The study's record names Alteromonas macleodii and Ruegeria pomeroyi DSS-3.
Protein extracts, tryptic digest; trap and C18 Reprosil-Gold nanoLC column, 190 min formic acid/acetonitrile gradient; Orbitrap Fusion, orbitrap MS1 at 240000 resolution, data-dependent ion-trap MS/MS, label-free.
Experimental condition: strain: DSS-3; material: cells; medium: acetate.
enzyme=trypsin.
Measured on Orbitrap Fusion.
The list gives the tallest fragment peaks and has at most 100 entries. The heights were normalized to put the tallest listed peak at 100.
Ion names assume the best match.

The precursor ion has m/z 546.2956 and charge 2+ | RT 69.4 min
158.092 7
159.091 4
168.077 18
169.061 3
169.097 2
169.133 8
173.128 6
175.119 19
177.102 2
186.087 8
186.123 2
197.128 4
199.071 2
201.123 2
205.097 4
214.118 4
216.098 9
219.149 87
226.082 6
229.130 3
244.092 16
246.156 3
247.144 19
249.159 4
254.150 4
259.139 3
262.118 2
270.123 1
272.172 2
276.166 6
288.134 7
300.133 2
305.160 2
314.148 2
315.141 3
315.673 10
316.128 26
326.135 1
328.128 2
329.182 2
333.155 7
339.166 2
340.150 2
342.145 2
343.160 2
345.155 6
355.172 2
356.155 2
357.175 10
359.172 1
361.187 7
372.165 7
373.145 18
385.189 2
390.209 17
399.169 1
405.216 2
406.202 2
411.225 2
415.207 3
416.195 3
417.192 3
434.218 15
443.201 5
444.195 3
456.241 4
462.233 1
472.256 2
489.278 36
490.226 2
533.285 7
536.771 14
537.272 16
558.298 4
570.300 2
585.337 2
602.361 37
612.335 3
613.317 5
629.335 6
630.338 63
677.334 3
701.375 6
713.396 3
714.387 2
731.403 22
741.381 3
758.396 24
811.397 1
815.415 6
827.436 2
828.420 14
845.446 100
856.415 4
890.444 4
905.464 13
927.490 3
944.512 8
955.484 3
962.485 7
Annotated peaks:
y1: 175.12
y2: 276.17
y3: 390.21
y4: 489.28
y5: 602.36
y6: 731.40
y7: 845.45
y8: 944.51
b2: 247.14
b3: 361.19
b4: 490.23
y1-NH3: 158.09
y2-NH3: 259.14
y4-NH3: 472.26
y5-NH3: 585.34
y6-H2O: 713.40
y7-H2O: 827.44
y7-NH3: 828.42
y8-NH3: 927.49
a2: 219.15
a4: 462.23
int VN-CO: 186.12
int VN: 214.12
int NT: 216.10
int NE-H2O: 226.08
int NE: 244.09
int NEL-H2O: 339.17
int VNE: 343.16
int NEL: 357.18
Match: FVNELVNTR
Reliability: firm, 99%
Modified residues: none | Elemental formula: C48H78N14O15 | Calculated mass: 1090.5771 Da | Mass error: -0.4 ppm | Share of listed intensity explained: 51% | Cleavages seen: 8 of 8 | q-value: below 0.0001 | Source protein: DNA-directed RNA polymerase subunit beta (rpoB, Q5LMQ5) | Location: 649-657
Apparently also in the isolation window: QGFGAPVGMAR (2+, m/z 545.78): b2 186.09, y2 246.16, b3 333.16, y4 434.22, y5 533.29, y6 630.34, y7 701.38, y8 758.40, y9 905.46, y10 962.49